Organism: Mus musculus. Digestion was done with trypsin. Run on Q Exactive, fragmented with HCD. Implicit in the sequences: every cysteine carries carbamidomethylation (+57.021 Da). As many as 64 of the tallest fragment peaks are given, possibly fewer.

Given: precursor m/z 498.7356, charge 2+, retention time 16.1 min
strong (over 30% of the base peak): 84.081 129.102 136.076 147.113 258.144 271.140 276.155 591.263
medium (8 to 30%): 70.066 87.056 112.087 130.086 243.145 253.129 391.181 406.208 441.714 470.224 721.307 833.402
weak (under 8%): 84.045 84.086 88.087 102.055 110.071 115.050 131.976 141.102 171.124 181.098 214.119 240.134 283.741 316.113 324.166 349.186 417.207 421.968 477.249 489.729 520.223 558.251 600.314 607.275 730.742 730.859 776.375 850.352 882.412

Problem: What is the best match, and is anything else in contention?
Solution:
1) YK(gg)AEDEK	99%

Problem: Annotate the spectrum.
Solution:
| m/z | ion |
|---|---|
| 84.081 | K-NH3 immonium |
| 591.263 | y5 |
| 136.076 | Y immonium |
| 276.155 | y2 |
| 129.102 | y1-H2O |
| 258.144 | y2-H2O |
| 147.113 | y1 |
| 833.402 | y6 |
| 130.086 | y1-NH3 |
| 406.208 | b2 |
| 721.307 | b5 |
| 391.181 | y3 |
| 477.249 | b3 |
| 850.352 | b6 |
| 84.045 | E-H2O immonium |
| 520.223 | y4 |
| 558.251 | int. K(gg)AED |
| 102.055 | E immonium |
| 417.207 | y6++ |
| 489.729 | precursor-H2O++ |
| 316.113 | int. AED |